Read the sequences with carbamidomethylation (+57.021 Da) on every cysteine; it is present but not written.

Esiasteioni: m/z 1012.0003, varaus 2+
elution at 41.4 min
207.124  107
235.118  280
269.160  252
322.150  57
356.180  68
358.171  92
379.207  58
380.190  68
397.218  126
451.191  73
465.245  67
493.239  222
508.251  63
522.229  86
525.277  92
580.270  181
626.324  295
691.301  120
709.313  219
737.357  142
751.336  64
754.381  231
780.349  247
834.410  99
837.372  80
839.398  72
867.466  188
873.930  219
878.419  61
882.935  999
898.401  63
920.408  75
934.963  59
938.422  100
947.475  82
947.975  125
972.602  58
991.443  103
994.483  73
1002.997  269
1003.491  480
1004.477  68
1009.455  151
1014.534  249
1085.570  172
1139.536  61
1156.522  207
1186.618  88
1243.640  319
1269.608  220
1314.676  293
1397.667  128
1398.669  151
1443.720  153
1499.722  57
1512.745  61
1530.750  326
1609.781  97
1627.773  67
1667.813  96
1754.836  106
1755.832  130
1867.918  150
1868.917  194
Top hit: (+43.01)-SKPHSEAGTAFIQTQQLH, probability 0.99
Modifications: carbamylation on the N-terminus
Elemental formula: C87H135N27O29
Bonds covered: 16 of 17
Species: Homo sapiens
Precursor neutral mass: 2021.986 Da
Stretches of unproven order: S1-K2
Identified fragments: y2 at 269.16, y3 at 397.22, y4 at 525.28, y5 at 626.32, y6 at 754.38, y7 at 867.47, y8 at 1014.53, y9 at 1085.57, y10 at 1186.62, y11 at 1243.64, y12 at 1314.68, y13 at 1443.72, y14 at 1530.75, y15 at 1667.81, y15(2+) at 834.41, y16(2+) at 882.94, b9 at 938.42, b12 at 1269.61, b13 at 1397.67, b16 at 1754.84, b17 at 1867.92, y3-H2O at 379.21, y3-NH3 at 380.19, y4-NH3 at 508.25, y6-NH3 at 737.36, y14-H2O at 1512.75, y16-H2O(2+) at 873.93, precursor-H2O(2+) at 1003.00, precursor-NH3(2+) at 1003.49, internal PH-CO at 207.12, internal PH at 235.12, internal PHS at 322.15, internal QTQ at 358.17, internal PHSE at 451.19, internal PHSEA at 522.23, b13 13C at 1398.67, b16 13C at 1755.83, b17 13C at 1868.92

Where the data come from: Organism: Homo sapiens. Conditions of this sample: strain: BT-474; material: cultured breast cancer cells; extract: full proteome, hydrophilic strong anion exchange fractionation; fraction: 8. Fragmentation | HCD.